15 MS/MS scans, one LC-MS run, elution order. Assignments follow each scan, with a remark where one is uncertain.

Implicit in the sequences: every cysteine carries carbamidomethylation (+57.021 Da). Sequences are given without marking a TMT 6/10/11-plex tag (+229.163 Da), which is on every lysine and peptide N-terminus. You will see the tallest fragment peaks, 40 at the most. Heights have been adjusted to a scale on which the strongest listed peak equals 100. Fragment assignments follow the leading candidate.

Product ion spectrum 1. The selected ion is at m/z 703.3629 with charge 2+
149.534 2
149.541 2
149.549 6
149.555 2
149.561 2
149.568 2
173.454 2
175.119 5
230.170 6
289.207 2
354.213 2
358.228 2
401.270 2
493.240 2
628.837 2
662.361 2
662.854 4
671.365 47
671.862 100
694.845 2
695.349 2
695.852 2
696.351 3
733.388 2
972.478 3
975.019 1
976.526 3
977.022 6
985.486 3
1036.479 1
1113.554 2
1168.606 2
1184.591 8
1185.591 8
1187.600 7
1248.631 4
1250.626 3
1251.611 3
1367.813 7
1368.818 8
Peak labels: [(175.119, "y1 +R"), (985.486, "b7"), (493.240, "b7²⁺"), (289.207, "a1"), (671.365, "precursor-CH4SO²⁺"), (694.845, "precursor-NH3²⁺"), (230.170, "intact tag"), (695.349, "precursor-NH3²⁺+i"), (695.852, "precursor-NH3²⁺+2i"), (696.351, "precursor-NH3²⁺+3i")]
Leading candidate: SM(ox)QNHAAVFR (60%)

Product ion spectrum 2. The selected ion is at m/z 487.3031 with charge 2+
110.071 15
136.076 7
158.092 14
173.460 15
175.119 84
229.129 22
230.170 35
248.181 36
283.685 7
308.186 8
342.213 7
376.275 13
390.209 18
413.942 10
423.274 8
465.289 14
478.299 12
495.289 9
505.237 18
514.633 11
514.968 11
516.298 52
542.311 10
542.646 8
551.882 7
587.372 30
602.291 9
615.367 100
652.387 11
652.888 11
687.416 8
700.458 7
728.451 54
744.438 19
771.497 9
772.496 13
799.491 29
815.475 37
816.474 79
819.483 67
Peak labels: [(175.119, "y1 +R"), (687.416, "y6"), (516.298, "b3 +GTQ"), (615.367, "b4 +V"), (728.451, "b5 +I"), (799.491, "b6 +A"), (158.092, "y1-NH3"), (229.129, "y2-NH3"), (342.213, "y3-NH3"), (587.372, "a4"), (700.458, "a5"), (771.497, "a6"), (478.299, "precursor-H2O²⁺"), (230.170, "intact tag")]
Leading candidate: GTQVIAR (98%)

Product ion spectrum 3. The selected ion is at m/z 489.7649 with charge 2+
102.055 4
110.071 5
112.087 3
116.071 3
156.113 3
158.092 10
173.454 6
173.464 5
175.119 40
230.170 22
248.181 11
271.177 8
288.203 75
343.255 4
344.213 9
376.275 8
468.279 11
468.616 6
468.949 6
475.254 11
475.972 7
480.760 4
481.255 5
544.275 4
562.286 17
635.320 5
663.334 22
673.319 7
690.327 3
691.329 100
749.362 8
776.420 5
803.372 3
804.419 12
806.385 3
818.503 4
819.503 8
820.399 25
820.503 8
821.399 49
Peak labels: [(175.119, "y1 +R"), (288.203, "y2 +L"), (635.320, "y5 +MSE"), (344.213, "b2 +GG"), (475.254, "b3 +M"), (562.286, "b4 +S"), (691.329, "b5 +E"), (804.419, "b6 +L"), (158.092, "y1-NH3"), (271.177, "y2-NH3"), (544.275, "b4-H2O"), (673.319, "b5-H2O"), (663.334, "a5"), (776.420, "a6"), (480.760, "precursor-H2O²⁺"), (481.255, "precursor-NH3²⁺"), (102.055, "imm E"), (112.087, "imm R-NH3"), (230.170, "intact tag")]
Leading candidate: GGMSELR (65%); else GGMSLER (5%)
Two adjacent residues could be the other way round.

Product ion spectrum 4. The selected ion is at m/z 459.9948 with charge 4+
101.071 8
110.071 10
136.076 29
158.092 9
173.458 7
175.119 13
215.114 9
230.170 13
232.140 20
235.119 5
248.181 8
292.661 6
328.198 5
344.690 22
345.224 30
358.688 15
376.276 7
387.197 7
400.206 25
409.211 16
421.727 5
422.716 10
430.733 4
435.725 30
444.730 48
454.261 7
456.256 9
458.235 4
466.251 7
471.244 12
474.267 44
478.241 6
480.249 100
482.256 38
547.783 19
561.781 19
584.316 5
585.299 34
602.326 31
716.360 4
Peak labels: [(175.119, "y1 +R"), (232.140, "y2 +G"), (345.224, "y3 +L"), (474.267, "y4 +E"), (602.326, "y5 +Q"), (482.256, "b2 +DH"), (358.688, "b4²⁺ +PH"), (409.211, "b5²⁺ +T"), (444.730, "b6²⁺ +A"), (480.249, "b7²⁺ +A"), (561.781, "b8²⁺ +Y"), (158.092, "y1-NH3"), (215.114, "y2-NH3"), (328.198, "y3-NH3"), (456.256, "y4-H2O"), (584.316, "y5-H2O"), (585.299, "y5-NH3"), (292.661, "y5-H2O²⁺"), (430.733, "y7-H2O²⁺"), (466.251, "y8-H2O²⁺"), (400.206, "b5-H2O²⁺"), (435.725, "b6-H2O²⁺"), (471.244, "b7-H2O²⁺"), (454.261, "a2"), (235.119, "int HP"), (478.241, "int PHTAA"), (101.071, "imm Q"), (110.071, "imm H"), (136.076, "imm Y"), (230.170, "intact tag")]
Leading candidate: DHPHTAAYLQELGR (99%)

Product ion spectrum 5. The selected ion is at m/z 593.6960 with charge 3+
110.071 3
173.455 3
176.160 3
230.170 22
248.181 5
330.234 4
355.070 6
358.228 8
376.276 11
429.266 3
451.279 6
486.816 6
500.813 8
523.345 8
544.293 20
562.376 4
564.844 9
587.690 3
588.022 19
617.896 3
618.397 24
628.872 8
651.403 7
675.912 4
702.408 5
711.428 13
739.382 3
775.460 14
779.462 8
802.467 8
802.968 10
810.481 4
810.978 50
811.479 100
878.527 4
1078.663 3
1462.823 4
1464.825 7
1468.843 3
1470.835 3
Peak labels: [(376.276, "y1 +K"), (523.345, "y2 +F"), (651.403, "y3 +Q"), (779.462, "y4 +Q"), (878.527, "y5 +V"), (618.397, "y6²⁺ +K"), (675.912, "y7²⁺ +D"), (711.428, "y8²⁺ +A"), (358.228, "b1 +Q"), (429.266, "b2 +A"), (544.293, "b3 +D"), (451.279, "b4²⁺ +K"), (500.813, "b5²⁺ +V"), (564.844, "b6²⁺ +Q"), (628.872, "b7²⁺ +Q"), (702.408, "b8²⁺ +F"), (330.234, "a1"), (587.690, "precursor-H2O³⁺"), (588.022, "precursor-NH3³⁺"), (230.170, "intact tag")]
Leading candidate: QADKVQQFK (99%)

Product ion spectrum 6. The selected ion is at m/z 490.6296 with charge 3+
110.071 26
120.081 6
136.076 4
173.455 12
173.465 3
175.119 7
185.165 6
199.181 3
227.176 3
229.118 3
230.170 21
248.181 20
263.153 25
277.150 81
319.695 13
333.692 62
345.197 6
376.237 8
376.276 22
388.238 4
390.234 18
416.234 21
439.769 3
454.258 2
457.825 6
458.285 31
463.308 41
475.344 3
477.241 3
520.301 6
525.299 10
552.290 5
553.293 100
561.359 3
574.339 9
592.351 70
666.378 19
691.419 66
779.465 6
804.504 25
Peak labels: [(376.276, "y1 +K"), (463.308, "y2 +S"), (592.351, "y3 +E"), (691.419, "y4 +V"), (804.504, "y5 +L"), (345.197, "b1 +D"), (416.234, "b2 +A"), (553.293, "b3 +H"), (277.150, "b3²⁺"), (666.378, "b4 +L"), (333.692, "b4²⁺"), (779.465, "b5 +L"), (390.234, "b5²⁺"), (439.769, "b6²⁺ +V"), (574.339, "y3-H2O"), (388.238, "a2"), (525.299, "a3"), (199.181, "int LL-CO"), (227.176, "int LL"), (229.118, "int VE"), (110.071, "imm H"), (230.170, "intact tag")]
Leading candidate: DAHLLVESK (99%)

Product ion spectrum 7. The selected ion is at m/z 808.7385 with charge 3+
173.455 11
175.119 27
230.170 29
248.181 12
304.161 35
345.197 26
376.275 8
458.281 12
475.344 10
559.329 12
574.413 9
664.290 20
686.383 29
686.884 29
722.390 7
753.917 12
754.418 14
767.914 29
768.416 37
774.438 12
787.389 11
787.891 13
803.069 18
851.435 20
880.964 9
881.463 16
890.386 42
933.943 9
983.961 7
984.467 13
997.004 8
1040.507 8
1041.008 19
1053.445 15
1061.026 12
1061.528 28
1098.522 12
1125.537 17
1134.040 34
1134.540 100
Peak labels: [(175.119, "y1 +R"), (304.161, "y2 +E"), (664.290, "y6"), (890.386, "y8 +PE"), (1053.445, "y9 +Y"), (787.389, "y11²⁺ +YK"), (983.961, "y14²⁺ +TYE"), (1040.507, "y15²⁺ +I"), (345.197, "b1 +D"), (458.281, "b2 +I"), (559.329, "b3 +T"), (722.390, "b4 +Y"), (851.435, "b5 +E"), (686.383, "b7²⁺ +YK"), (767.914, "b8²⁺ +Y"), (880.964, "b10²⁺ +PE"), (1061.026, "b14²⁺"), (1125.537, "b15²⁺ +E"), (803.069, "precursor-NH3³⁺"), (230.170, "intact tag"), (686.884, "b7²⁺+i"), (768.416, "b8²⁺+i"), (787.891, "y11²⁺+i"), (881.463, "b10²⁺+i"), (984.467, "y14²⁺+i"), (1041.008, "y15²⁺+i"), (1061.528, "b14²⁺+i")]
Leading candidate: DITYEYKYPEGSSEER (99%)

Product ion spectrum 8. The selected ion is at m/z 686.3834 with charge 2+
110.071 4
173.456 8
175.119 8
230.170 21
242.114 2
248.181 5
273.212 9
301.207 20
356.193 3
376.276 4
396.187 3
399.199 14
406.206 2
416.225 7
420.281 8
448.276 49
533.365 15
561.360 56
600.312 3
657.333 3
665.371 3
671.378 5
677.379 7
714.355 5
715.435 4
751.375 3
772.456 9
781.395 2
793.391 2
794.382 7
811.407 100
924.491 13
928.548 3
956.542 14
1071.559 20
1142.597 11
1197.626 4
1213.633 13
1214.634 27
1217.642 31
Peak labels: [(175.119, "y1 +R"), (416.225, "y4 +PGS"), (600.312, "y6 +PS"), (657.333, "y7 +G"), (714.355, "y8 +G"), (811.407, "y9 +P"), (406.206, "y9²⁺"), (924.491, "y10 +I"), (1071.559, "y11 +F"), (301.207, "b1 +A"), (448.276, "b2 +F"), (561.360, "b3 +I"), (715.435, "b5 +PG"), (772.456, "b6 +G"), (956.542, "b8 +PS"), (399.199, "y4-NH3"), (793.391, "y9-H2O"), (794.382, "y9-NH3"), (273.212, "a1"), (420.281, "a2"), (533.365, "a3"), (928.548, "a8"), (677.379, "precursor-H2O²⁺"), (242.114, "int GPS"), (396.187, "int PGGPS"), (230.170, "intact tag")]
Leading candidate: AFIPGGPSPGSR (99%)

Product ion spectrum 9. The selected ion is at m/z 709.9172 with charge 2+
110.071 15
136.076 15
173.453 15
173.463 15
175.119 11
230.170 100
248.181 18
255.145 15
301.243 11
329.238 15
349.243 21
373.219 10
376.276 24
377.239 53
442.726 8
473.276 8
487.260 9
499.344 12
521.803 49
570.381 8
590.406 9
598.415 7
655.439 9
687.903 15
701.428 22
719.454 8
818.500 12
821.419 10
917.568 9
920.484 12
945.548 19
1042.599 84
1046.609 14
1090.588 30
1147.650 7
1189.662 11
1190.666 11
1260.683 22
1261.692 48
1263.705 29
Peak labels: [(376.276, "y1 +K"), (590.406, "y3 +TL"), (719.454, "y4 +E"), (945.548, "y6 +PE"), (473.276, "y6²⁺"), (1042.599, "y7 +P"), (521.803, "y7²⁺"), (377.239, "b1 +F"), (349.243, "a1"), (230.170, "intact tag")]
Leading candidate: FPPEETLK (99%)

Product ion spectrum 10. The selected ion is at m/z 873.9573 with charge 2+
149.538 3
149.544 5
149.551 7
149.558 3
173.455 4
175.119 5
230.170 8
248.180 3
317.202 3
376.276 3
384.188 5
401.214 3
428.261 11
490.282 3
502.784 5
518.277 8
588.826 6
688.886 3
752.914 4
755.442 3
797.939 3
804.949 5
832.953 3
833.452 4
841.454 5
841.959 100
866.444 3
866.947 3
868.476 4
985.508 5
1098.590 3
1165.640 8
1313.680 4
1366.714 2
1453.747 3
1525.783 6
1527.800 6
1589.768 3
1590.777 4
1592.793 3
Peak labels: [(175.119, "y1 +R"), (401.214, "y3 +PE"), (755.442, "y6 +LQL"), (317.202, "b1 +S"), (518.277, "b3 +SN"), (384.188, "y3-NH3"), (1165.640, "y10-CH4SO"), (1366.714, "y12-CH4SO"), (490.282, "a3"), (841.959, "precursor-CH4SO²⁺"), (230.170, "intact tag")]
Leading candidate: SSNPM(ox)MVLQLPER (55%); else SSNPMM(ox)VLQLPER (30%)
Too few site-determining ions to place the modification firmly.

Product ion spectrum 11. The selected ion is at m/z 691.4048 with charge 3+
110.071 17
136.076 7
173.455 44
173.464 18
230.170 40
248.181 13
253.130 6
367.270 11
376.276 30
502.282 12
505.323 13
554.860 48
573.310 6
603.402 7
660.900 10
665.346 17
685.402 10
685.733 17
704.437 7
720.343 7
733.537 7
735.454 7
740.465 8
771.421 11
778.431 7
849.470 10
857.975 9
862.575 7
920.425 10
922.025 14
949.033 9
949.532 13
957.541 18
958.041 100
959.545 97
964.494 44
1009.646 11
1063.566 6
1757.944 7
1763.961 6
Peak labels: [(376.276, "y1 +K"), (733.537, "y2 +K"), (367.270, "y2²⁺"), (862.575, "y3 +E"), (1009.646, "y4 +F"), (505.323, "y4²⁺"), (554.860, "y5²⁺ +V"), (704.437, "y8²⁺ +LAD"), (502.282, "b3 +GTN"), (665.346, "b4 +Y"), (778.431, "b5 +L"), (849.470, "b6 +A"), (964.494, "b7 +D"), (1063.566, "b8 +V"), (685.402, "precursor-H2O³⁺"), (685.733, "precursor-NH3³⁺"), (136.076, "imm Y"), (230.170, "intact tag")]
Leading candidate: GTNYLADVFEKK (99%)

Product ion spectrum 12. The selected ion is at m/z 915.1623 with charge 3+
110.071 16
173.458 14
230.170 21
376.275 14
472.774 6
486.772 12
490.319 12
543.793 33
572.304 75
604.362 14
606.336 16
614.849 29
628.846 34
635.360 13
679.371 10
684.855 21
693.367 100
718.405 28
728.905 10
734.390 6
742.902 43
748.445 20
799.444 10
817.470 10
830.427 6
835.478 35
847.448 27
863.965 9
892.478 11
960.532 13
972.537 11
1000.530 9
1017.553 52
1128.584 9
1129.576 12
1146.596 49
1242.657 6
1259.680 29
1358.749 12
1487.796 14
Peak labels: [(376.275, "y1 +K"), (490.319, "y2 +N"), (604.362, "y3 +N"), (718.405, "y4 +N"), (847.448, "y5 +E"), (960.532, "y6 +L"), (1017.553, "y7 +G"), (1146.596, "y8 +E"), (1259.680, "y9 +I"), (1358.749, "y10 +V"), (1487.796, "y11 +E"), (635.360, "b3 +ELY"), (748.445, "b4 +L"), (835.478, "b5 +S"), (972.537, "b6 +H"), (486.772, "b6²⁺"), (543.793, "b7²⁺ +N"), (572.304, "b8²⁺ +G"), (628.846, "b9²⁺ +I"), (693.367, "b10²⁺ +E"), (742.902, "b11²⁺ +V"), (799.444, "b12²⁺ +I"), (863.965, "b13²⁺ +E"), (892.478, "b14²⁺ +G"), (830.427, "y5-NH3"), (1000.530, "y7-NH3"), (1128.584, "y8-H2O"), (1129.576, "y8-NH3"), (1242.657, "y9-NH3"), (817.470, "b5-H2O"), (684.855, "b10-NH3²⁺"), (734.390, "b11-NH3²⁺"), (110.071, "imm H"), (230.170, "intact tag")]
Leading candidate: ELYLSHNGIEVIEGLENNNK (98%)

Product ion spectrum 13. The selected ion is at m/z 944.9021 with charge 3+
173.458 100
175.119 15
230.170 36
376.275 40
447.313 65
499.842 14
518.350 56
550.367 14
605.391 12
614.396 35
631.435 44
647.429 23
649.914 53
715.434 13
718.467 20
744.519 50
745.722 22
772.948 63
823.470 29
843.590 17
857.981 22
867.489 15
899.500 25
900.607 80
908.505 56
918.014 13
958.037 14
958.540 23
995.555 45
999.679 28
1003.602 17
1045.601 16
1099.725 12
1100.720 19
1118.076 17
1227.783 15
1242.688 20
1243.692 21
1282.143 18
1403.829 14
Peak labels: [(376.275, "y1 +K"), (447.313, "y2 +A"), (518.350, "y3 +A"), (631.435, "y4 +L"), (744.519, "y5 +L"), (843.590, "y6 +V"), (900.607, "y7 +G"), (999.679, "y8 +V"), (1100.720, "y9 +T"), (1403.829, "y12 +DTS"), (867.489, "y15²⁺ +QAM"), (918.014, "y16²⁺ +T"), (499.842, "b5²⁺"), (1099.725, "b6 +T"), (550.367, "b6²⁺"), (1227.783, "b7 +Q"), (614.396, "b7²⁺"), (649.914, "b8²⁺ +A"), (715.434, "b9²⁺ +M"), (772.948, "b10²⁺ +D"), (823.470, "b11²⁺ +T"), (995.555, "b15²⁺"), (605.391, "b7-H2O²⁺"), (857.981, "b12-H2O²⁺"), (908.505, "b13-H2O²⁺"), (958.037, "b14-H2O²⁺"), (958.540, "b14-NH3²⁺"), (230.170, "intact tag")]
Leading candidate: KAVQLTQAMDTSTVGVLLAAK (99%)

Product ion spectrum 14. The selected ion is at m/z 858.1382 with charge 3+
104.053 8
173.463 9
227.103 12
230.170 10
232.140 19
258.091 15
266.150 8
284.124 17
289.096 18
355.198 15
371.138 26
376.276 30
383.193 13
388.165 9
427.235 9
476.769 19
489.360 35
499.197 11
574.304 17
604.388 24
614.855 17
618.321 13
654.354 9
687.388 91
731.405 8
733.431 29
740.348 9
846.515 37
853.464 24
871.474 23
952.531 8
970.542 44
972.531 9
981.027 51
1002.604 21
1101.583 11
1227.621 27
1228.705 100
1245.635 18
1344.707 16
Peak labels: [(376.276, "y1 +K"), (489.360, "y2 +I"), (604.388, "y3 +D"), (733.431, "y4 +E"), (846.515, "y5 +L"), (1002.604, "y7 +GV"), (1228.705, "y9 +PE"), (614.855, "y9²⁺"), (574.304, "b3 +EQS"), (687.388, "b4 +L"), (871.474, "b6 +PS"), (970.542, "b7 +V"), (1101.583, "b8 +M"), (1245.635, "b10 +GS"), (1344.707, "b11 +V"), (853.464, "b6-H2O"), (952.531, "b7-H2O"), (1227.621, "b10-H2O"), (227.103, "int PE"), (284.124, "int PEG"), (383.193, "int VPEG"), (104.053, "imm M"), (230.170, "intact tag")]
Leading candidate: EQSLPSVMGSVPEGVLEDIK (99%)

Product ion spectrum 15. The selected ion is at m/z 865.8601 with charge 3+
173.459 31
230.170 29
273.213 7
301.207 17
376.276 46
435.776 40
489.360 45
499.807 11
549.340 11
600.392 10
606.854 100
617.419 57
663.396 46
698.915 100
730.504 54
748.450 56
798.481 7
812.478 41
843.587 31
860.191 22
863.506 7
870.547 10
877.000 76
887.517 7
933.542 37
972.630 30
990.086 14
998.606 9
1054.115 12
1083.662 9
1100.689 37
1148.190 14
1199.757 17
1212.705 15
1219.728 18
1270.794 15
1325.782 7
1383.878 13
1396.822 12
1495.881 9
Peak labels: [(376.276, "y1 +K"), (489.360, "y2 +L"), (617.419, "y3 +Q"), (730.504, "y4 +L"), (843.587, "y5 +L"), (972.630, "y6 +E"), (1100.689, "y7 +Q"), (1199.757, "y8 +V"), (1270.794, "y9 +A"), (1383.878, "y10 +I"), (1148.190, "y16²⁺"), (301.207, "b1 +A"), (870.547, "b4 +PKD"), (435.776, "b4²⁺"), (998.606, "b5 +Q"), (499.807, "b5²⁺"), (549.340, "b6²⁺ +V"), (1212.705, "b7 +D"), (606.854, "b7²⁺"), (1325.782, "b8 +I"), (663.396, "b8²⁺"), (1396.822, "b9 +A"), (698.915, "b9²⁺"), (1495.881, "b10 +V"), (748.450, "b10²⁺"), (812.478, "b11²⁺ +Q"), (877.000, "b12²⁺ +E"), (933.542, "b13²⁺ +L"), (990.086, "b14²⁺ +L"), (1054.115, "b15²⁺ +Q"), (1083.662, "y7-NH3"), (273.213, "a1"), (860.191, "precursor-NH3³⁺"), (230.170, "intact tag")]
Leading candidate: APKDQVDIAVQELLQLK (99%)

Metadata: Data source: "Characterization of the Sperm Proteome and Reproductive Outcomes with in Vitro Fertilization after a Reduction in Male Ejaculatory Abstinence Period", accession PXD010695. Material from Homo sapiens was analysed. The sample: material: sperm from semen; clinical group: normal. Proteins were cut into peptides with trypsin. Which instrument and fragmentation? Orbitrap Fusion and HCD.